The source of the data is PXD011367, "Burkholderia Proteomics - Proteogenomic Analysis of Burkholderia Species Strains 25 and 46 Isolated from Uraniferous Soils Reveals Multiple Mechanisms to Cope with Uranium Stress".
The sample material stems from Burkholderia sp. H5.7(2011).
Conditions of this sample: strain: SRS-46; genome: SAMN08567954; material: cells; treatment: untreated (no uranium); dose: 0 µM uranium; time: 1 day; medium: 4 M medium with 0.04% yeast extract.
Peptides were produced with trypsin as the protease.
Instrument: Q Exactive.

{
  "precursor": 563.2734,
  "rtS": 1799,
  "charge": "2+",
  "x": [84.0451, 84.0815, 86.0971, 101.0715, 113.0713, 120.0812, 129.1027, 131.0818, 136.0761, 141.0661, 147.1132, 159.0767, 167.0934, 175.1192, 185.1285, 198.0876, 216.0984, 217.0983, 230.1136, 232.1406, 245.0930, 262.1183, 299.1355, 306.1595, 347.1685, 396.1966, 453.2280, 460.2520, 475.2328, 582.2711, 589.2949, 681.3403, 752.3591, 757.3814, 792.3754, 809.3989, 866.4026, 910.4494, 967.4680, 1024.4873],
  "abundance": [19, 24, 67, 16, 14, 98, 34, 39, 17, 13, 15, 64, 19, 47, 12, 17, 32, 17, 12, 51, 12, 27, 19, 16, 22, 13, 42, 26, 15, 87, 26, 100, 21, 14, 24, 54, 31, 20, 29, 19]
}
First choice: TGGTQVEFMR
How sure: secure
Chemical formula: C47H76N14O16S
Calculated mass: 1124.5284 Da
Bond coverage: 9 of 9
Precursor neutral mass: 1124.532 Da
Stretches of unproven order: none
Ions assigned: 84.0451 = Imm-E-H2O, 101.0715 = Imm-Q, 120.0812 = Imm-F, 131.0818 = a(2), 141.0661 = b(2)-H2O, 159.0767 = b(2), 175.1192 = y(1), 198.0876 = b(3)-H2O, 216.0984 = b(3), 230.1136 = internal TQ, 299.1355 = b(4)-H2O, 306.1595 = y(2), 396.1966 = y(6)-H2O 2+, 453.2280 = y(3), 475.2328 = y(8)-H2O 2+, 582.2711 = y(4), 681.3403 = y(5), 792.3754 = y(6)-NH3, 809.3989 = y(6), 910.4494 = y(7), 967.4680 = y(8), 1024.4873 = y(9)